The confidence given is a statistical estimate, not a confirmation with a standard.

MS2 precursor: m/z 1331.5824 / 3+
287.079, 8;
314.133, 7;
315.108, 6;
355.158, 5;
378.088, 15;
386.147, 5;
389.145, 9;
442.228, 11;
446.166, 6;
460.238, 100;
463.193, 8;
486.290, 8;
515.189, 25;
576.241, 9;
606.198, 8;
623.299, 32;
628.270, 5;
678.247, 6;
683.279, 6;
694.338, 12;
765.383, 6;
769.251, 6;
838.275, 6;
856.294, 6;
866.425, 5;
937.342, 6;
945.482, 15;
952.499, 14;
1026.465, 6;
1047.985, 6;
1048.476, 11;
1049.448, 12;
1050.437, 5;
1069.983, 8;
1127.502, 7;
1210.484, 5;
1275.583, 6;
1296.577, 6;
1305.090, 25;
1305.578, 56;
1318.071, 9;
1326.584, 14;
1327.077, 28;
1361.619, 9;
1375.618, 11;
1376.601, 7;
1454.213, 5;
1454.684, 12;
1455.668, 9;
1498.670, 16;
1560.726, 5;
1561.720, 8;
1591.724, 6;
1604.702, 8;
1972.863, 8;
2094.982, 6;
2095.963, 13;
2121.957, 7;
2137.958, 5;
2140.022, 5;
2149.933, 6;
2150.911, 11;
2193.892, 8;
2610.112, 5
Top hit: no reliable match
Measured neutral mass: 3991.725 Da

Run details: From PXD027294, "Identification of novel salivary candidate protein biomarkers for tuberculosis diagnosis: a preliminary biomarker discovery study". Sample origin: Homo sapiens. Conditions of this sample: material: saliva. Enzyme used for proteolysis: trypsin. Fragment spectra were generated by HCD and measured on Q Exactive.